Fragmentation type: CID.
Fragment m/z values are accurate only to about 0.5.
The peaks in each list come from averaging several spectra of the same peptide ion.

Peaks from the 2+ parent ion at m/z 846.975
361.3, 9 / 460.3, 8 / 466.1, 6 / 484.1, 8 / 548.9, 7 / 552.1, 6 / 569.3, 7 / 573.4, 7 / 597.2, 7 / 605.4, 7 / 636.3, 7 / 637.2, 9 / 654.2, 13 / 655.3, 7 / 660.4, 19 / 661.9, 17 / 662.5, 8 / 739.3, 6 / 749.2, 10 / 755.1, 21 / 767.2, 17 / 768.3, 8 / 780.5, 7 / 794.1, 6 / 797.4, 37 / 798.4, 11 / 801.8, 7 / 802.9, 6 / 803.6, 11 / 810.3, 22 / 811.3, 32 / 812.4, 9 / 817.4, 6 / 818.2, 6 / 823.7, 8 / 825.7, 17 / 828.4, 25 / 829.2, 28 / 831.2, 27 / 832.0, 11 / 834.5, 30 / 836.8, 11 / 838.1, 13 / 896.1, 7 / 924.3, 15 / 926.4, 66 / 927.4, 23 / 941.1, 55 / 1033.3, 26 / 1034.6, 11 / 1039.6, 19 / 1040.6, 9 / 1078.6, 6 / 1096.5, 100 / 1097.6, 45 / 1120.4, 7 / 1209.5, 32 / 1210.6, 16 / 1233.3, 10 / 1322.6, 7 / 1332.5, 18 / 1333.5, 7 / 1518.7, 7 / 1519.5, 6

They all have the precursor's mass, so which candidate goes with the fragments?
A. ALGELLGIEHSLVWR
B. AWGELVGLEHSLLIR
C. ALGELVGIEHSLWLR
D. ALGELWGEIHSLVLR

ALGELLGIEHSLVWR (A). Compare the matched b and y ions: 25 for A, 3 for B, 8 for C and 10 for D.

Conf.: 0.99
Peak identities:
361.3 y(2)
460.3 y(3)
573.4 y(4)
660.4 y(5)
797.4 y(6)
926.4 y(7)
1039.6 y(8)
1096.5 y(9)
548.9 y(9)++
1209.5 y(10)
605.4 y(10)++
1322.6 y(11)
661.9 y(11)++
755.1 y(13)++
811.3 y(14)++
484.1 b(5)
597.2 b(6)
654.2 b(7)
767.2 b(8)
1033.3 b(10)
1120.4 b(11)
1332.5 b(13)
1518.7 b(14)
1078.6 y(9)-H2O
466.1 b(5)-H2O
636.3 b(7)-H2O
749.2 b(8)-H2O
569.3 a(6)
739.3 a(8)
838.1 precursor-H2O++
768.3 b(8) isotope
798.4 y(6) isotope
927.4 y(7) isotope
1040.6 y(8) isotope
1097.6 y(9) isotope
1210.6 y(10) isotope
1333.5 b(13) isotope
1519.5 b(14) isotope